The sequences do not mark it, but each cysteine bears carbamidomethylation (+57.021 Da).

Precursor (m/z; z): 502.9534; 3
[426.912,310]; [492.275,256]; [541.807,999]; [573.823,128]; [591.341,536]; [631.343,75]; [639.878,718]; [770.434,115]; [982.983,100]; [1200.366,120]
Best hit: LDPVVGRQPQIER (confidence 90%)
Precursor mass error: +4.6 ppm
Explained intensity: 86%
Backbone bonds with an ion: 4 of 12
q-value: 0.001
Observed mass: 1505.838 Da
Residues whose order the peaks leave open: L1-D2, G6-R13
Assignments: [(492.275, "y8 2+"), (541.807, "y9 2+"), (591.341, "y10 2+"), (639.878, "y11 2+"), (426.912, "y11 3+"), (631.343, "y11-NH3 2+")]

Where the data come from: The sample was taken from Arabidopsis thaliana. Thylakoids pelleted from leaf homogenate; plastoglobules released by sonication and floated on sucrose, lyophilized; SDS-PAGE, lanes cut into 7 or 9 slices, in-gel trypsin digestion; label-free nano-LC-MS/MS on Q Exactive. Conditions of this sample: strain: Col-0; time: 2.5 weeks growth; medium: soil, 16 hour photoperiod. Peptides were generated by digestion with trypsin. Spectra from Q Exactive.